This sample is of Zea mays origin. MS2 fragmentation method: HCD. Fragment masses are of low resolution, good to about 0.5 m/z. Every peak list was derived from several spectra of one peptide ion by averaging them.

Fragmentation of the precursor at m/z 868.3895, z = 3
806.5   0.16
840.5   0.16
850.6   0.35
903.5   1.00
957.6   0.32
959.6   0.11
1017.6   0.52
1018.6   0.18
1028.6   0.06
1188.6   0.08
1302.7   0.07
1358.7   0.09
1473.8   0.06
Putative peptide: KGGGGEGGGGGSVSGSGGGNLNPWEC(+57.02)SPK - 90%
Monoisotopic mass: 2602.1466 Da
Intensity explained: 84%
Bond coverage: 8 of 28
Peaks accounted for: 806.5 is y6, 840.5 is b12-H2O, 903.5 is y7, 957.6 is b13, 1017.6 is y8, 1018.6 is y8+i, 1188.6 is b16, 1302.7 is b18, 1358.7 is y12, 1473.8 is b20